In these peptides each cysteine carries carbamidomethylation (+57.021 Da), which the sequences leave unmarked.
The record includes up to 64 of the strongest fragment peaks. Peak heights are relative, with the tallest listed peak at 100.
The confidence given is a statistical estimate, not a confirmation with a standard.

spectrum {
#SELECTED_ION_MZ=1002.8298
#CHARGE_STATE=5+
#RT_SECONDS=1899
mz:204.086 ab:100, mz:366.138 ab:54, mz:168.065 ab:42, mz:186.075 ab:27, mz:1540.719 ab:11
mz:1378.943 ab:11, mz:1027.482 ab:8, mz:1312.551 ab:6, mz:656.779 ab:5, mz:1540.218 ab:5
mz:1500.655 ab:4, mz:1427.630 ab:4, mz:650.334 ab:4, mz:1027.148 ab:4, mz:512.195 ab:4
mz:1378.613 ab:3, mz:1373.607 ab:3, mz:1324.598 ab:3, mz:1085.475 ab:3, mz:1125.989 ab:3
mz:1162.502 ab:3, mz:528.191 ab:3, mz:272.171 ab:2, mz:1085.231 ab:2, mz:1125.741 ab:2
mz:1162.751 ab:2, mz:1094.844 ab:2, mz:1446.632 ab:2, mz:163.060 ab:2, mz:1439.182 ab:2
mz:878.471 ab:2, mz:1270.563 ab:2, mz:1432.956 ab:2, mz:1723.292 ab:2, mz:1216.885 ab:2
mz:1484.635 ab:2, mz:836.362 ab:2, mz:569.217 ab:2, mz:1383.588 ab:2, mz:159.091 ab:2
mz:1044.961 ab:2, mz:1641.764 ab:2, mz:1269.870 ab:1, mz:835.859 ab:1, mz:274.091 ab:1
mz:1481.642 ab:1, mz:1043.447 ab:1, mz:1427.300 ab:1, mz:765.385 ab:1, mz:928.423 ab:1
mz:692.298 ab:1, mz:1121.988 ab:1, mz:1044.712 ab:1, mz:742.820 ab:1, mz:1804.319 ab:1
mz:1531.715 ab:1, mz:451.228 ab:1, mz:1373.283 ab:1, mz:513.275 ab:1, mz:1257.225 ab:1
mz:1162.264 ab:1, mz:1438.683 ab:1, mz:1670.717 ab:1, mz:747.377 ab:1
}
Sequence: AEIHGGSLIN(HexNAc5Hex6Fuc1)LTWTAPGDDYDHGTAHK (fairly high, 90%)
Chemical formula: C208H321N41O101
Calculated mass: 5009.1243 Da
Matched intensity: 80%
Bond coverage: 11 of 26
Precursor neutral mass: 5009.113 Da
Assignments:
HexNAc oxonium	204.086
HexHexNAc oxonium	366.138
HexNAc-2H2O oxonium	168.065
HexNAc-H2O oxonium	186.075
Y1^2+ isotope	1540.719
Y1^3+ isotope	1027.482
y12	1312.551
y12^2+	656.779
Y1^2+	1540.218
y6	650.334
Y1^3+	1027.148
HexHexNAcFuc oxonium	512.195
Hex2HexNAc oxonium	528.191
Y2^3+	1094.844
Y0^2+ isotope	1439.182
b9	878.471
y14	1484.635
y15^2+ isotope	836.362
y13	1383.588
imm W	159.091
Y2^2+	1641.764
y15^2+	835.859
y9	1043.447
b8	765.385
y8	928.423
y13^2+	692.298
y14^2+	742.820
b4	451.228
y5	513.275
Y0^2+	1438.683
y15	1670.717

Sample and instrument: Protein digestion was performed with trypsin. Ion dissociation was performed by HCD.